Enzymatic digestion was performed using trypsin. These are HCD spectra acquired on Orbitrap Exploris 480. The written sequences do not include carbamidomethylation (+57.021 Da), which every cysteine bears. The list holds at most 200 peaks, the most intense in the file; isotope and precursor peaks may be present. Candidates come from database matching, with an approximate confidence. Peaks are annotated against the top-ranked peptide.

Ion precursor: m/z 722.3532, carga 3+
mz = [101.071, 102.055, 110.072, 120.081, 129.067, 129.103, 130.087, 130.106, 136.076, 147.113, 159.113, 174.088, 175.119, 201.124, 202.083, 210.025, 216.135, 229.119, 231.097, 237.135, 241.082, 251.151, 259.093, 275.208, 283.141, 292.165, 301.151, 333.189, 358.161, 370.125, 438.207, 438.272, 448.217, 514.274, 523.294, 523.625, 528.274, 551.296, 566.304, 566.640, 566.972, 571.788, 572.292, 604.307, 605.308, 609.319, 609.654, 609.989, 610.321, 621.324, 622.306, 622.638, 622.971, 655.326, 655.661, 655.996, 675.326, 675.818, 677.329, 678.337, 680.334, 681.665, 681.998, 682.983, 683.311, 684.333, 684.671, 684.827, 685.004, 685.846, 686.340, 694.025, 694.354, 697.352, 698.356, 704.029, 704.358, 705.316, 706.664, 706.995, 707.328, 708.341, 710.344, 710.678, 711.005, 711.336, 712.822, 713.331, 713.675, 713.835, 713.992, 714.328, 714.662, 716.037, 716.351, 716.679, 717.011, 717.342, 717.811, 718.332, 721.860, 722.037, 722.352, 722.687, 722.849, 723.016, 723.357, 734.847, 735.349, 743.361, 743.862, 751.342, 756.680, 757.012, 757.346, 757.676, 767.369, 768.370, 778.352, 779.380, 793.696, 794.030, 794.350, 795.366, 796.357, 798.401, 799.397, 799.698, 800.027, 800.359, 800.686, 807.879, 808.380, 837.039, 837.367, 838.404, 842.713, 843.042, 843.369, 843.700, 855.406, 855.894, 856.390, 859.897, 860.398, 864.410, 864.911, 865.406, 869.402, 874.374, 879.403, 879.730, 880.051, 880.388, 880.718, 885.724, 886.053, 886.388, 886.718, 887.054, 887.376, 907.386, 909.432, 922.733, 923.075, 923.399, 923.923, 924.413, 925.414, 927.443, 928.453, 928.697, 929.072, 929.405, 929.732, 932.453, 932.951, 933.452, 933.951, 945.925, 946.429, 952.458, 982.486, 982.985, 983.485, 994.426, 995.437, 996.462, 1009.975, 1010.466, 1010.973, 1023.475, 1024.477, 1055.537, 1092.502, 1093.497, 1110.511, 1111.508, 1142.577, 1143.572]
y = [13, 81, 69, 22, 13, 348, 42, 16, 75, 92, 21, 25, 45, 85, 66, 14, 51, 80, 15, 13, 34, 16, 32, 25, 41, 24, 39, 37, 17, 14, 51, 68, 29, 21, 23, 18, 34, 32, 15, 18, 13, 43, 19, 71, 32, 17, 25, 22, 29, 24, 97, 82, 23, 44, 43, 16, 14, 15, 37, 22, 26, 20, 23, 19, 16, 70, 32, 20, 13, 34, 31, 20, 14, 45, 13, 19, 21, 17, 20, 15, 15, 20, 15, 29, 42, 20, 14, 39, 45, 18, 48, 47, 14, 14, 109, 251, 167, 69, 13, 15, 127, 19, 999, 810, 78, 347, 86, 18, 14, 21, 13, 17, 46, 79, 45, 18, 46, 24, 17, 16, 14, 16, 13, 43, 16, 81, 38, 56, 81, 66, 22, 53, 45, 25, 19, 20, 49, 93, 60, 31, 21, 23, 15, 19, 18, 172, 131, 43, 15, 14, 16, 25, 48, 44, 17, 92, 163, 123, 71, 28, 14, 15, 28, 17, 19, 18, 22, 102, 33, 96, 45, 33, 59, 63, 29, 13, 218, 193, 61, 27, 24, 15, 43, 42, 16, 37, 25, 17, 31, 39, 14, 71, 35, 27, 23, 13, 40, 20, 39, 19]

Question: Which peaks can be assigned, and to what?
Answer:
147.113	y1 +K
275.208	y2 +K
438.272	y3 +Y
610.321	y5 +GD
697.352	y6 +S
798.401	y7 +T
927.443	y8 +E
1055.537	y9 +K
528.274	y9(2+)
1142.577	y10 +S
571.788	y10(2+)
621.324	y11(2+) +V
685.846	y12(2+) +E
743.361	y13(2+) +D
807.879	y14(2+) +E
932.951	y16(2+) +HL
622.306	y16(3+)
982.486	y17(2+) +V
655.326	y17(3+)
202.083	b2 +NS
301.151	b3 +V
438.207	b4 +H
551.296	b5 +L
680.334	b6 +E
795.366	b7 +D
924.413	b8 +E
1023.475	b9 +V
1110.511	b10 +S
684.333	b12(2+) +KE
734.847	b13(2+) +T
945.925	b17(2+)
1009.975	b18(2+) +K
129.103	y1-H2O
130.087	y1-NH3
909.432	y8-H2O
677.329	y12-NH3(2+)
283.141	b3-H2O
907.386	b8-NH3
1092.502	b10-H2O
675.326	b12-H2O(2+)
675.818	b12-NH3(2+)
174.088	a2
767.369	a7
716.351	precursor-H2O(3+)
716.679	precursor-NH3(3+)
722.352	precursor(3+)
201.124	int EV-CO
216.135	int SK
229.119	int EV
231.097	int ET
237.135	int VH
251.151	int HL
292.165	int YK
358.161	int LED
102.055	E immonium
110.072	H immonium
136.076	Y immonium
130.106	y1-H2O 13C
572.292	y10(2+) 13C
622.638	y16(3+) 13C
622.971	y16(3+) 13C2
655.661	y17(3+) 13C
655.996	y17(3+) 13C2
698.356	y6 13C
717.011	precursor-NH3(3+) 13C
717.342	precursor-NH3(3+) 13C2
722.687	precursor(3+) 13C
723.016	precursor(3+) 13C2
735.349	b13(2+) 13C
743.862	y13(2+) 13C
768.370	a7 13C
808.380	y14(2+) 13C
925.414	b8 13C
928.453	y8 13C
933.452	y16(2+) 13C
933.951	y16(2+) 13C2
946.429	b17(2+) 13C
982.985	y17(2+) 13C
983.485	y17(2+) 13C2
1024.477	b9 13C
1093.497	b10-H2O 13C
1111.508	b10 13C
1143.572	y10 13C

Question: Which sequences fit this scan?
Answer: NSVHLEDEVSKETSGDYKK
Estimated probability: 99%